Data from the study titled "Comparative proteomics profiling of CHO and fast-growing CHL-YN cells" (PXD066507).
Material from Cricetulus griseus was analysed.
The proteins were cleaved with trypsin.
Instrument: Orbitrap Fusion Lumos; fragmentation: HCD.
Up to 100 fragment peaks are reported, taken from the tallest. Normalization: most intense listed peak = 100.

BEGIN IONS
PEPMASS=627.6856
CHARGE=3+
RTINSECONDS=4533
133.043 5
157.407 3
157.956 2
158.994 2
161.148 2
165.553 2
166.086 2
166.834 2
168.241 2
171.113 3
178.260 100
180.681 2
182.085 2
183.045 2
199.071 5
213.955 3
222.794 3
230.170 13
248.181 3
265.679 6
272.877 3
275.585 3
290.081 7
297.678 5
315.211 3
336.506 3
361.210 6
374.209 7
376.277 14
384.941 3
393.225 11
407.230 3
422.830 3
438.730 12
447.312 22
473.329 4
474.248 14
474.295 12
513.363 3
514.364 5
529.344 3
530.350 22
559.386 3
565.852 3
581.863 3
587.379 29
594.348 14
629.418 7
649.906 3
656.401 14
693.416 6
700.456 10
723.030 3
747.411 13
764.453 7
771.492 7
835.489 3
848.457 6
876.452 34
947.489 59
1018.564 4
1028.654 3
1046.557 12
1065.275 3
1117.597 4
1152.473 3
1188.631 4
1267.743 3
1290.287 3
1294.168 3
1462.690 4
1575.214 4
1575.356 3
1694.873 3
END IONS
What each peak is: b6 = 947.49; b5 = 876.45; b3 = 587.38; y2 = 447.31; y3-CH4SO = 530.35; y1 = 376.28; y3 = 594.35; tag ion = 230.17; b4 = 747.41; b2 = 474.30; b7 = 1046.56; y5-CH4SO = 700.46; y4-CH4SO = 629.42; C(+57.02)E internal = 290.08; y5 = 764.45; y6-CH4SO = 771.49; y4 = 693.42; y3-CH4SO++ = 265.68; a5 = 848.46; b1 = 361.21; y3++ = 297.68; imm. C(cam) = 133.04; b8 = 1117.60; b9 = 1188.63; a7 = 1018.56; y6 = 835.49; a3 = 559.39; AV internal = 171.11
Rank 1: (+229.16)-MLLC(+57.02)EAVAAVM(+15.99)AK(+229.16)
Confidence in the match: confident
Modified residues: a TMT 6/10/11-plex tag on the N-terminus, carbamidomethylation on C4, oxidation on M11 and a TMT 6/10/11-plex tag on K13
Chemical formula: C76[13C]8H147N17[15N]2O22S3
Error: +0.6 ppm
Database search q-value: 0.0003
Residues whose order the peaks leave open: none